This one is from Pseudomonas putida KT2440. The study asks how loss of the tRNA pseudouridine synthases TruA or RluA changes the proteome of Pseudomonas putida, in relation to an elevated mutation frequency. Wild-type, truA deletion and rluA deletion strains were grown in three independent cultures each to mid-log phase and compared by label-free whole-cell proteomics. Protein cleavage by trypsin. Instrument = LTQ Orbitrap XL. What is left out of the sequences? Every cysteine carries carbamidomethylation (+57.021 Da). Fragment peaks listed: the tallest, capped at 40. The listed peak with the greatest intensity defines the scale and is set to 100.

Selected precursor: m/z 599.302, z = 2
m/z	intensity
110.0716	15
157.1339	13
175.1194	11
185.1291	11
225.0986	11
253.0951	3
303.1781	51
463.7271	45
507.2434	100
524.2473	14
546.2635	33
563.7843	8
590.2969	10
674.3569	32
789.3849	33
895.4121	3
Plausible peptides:
  ALSHDKGADGAR - 0.99
Calculated mass: 1196.5898 Da | Matched intensity: 99% | Bonds covered: 8 of 11 | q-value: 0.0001 | From protein: Oxalate/formate antiporter (PP_0288, Q88R46) | Species: Pseudomonas putida | Measured neutral mass: 1196.589 Da
Peak annotations:
- 507.24: y10(2+)
- 303.18: y3
- 463.73: y9(2+)
- 546.26: y6
- 789.38: y8
- 674.36: y7
- 110.07: imm. H
- 524.25: b5
- 157.13: a2
- 225.10: internal SH
- 175.12: y1
- 185.13: b2
- 590.30: precursor-H2O(2+)
- 563.78: y11(2+)
- 253.10: internal HD